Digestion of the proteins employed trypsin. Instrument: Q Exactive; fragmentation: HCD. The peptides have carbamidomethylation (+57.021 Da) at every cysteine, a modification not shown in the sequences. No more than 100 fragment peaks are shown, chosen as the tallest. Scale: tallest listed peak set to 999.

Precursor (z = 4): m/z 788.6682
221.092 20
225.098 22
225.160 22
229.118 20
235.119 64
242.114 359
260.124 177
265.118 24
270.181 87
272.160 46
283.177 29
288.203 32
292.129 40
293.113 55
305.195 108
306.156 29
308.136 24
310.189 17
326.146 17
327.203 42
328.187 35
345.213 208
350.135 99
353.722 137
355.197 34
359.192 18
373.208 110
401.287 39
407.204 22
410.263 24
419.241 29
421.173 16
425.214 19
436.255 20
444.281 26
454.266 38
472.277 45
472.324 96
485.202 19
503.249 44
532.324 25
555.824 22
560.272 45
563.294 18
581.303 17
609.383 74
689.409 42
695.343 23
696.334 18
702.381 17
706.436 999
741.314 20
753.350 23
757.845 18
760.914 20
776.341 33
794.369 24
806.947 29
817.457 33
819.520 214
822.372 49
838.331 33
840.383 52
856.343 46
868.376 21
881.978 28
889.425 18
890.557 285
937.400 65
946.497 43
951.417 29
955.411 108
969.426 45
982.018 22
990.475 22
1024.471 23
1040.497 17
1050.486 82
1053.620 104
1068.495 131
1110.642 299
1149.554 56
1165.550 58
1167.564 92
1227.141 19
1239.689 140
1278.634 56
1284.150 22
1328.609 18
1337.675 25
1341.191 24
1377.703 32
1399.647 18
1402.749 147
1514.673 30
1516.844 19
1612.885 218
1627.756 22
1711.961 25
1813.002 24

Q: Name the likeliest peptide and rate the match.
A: TTGIVLDSGDGVSHTVPIYEGYALPHAILR, 99%

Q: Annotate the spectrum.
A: 221.092 is int. GY, 225.098 is int. SH, 229.118 is int. LD, 235.119 is int. PH, 242.114 is b3-H2O+, 260.124 is b3+, 265.118 is int. YE-CO, 270.181 is int. GIV, 272.160 is int. TGI, 288.203 is y2+, 292.129 is int. GYA, 293.113 is int. YE, 305.195 is y5++, 306.156 is int. PHA, 308.136 is int. SHT-H2O, 326.146 is int. SHT, 328.187 is int. VLD, 345.213 is a4+, 350.135 is int. YEG, 353.722 is y6++, 355.197 is b4-H2O+, 373.208 is b4+, 401.287 is y3+, 410.263 is y7++, 419.241 is int. ALPH, 421.173 is int. EGYA, 425.214 is int. VSHT, 444.281 is a5+, 454.266 is b5-H2O+, 472.277 is b5+, 472.324 is y4+, 503.249 is int. PIYE, 532.324 is int. PHAIL, 555.824 is y10++, 560.272 is int. PIYEG, 609.383 is y5+, 689.409 is y6-NH3+, 706.436 is y6+, 806.947 is y14++, 819.520 is y7+, 890.557 is y8+, 1053.620 is y9+, 1110.642 is y10+, 1239.689 is y11+, 1284.150 is y24++, 1402.749 is y12+, 1612.885 is y14+, 1711.961 is y15+, 1813.002 is y16+

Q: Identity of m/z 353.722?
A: m/z 353.722 represents y6++, namely the last 6 residues (PHAILR), charge 2+.

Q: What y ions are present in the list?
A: y2, y3, y4, y5, y6, y7, y8, y9, y10, y11, y12, y14, y15, y16 and y24.

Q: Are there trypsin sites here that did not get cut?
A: There are none.

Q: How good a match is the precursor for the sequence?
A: Error in ppm: +2.8 (calculated m/z 788.6660).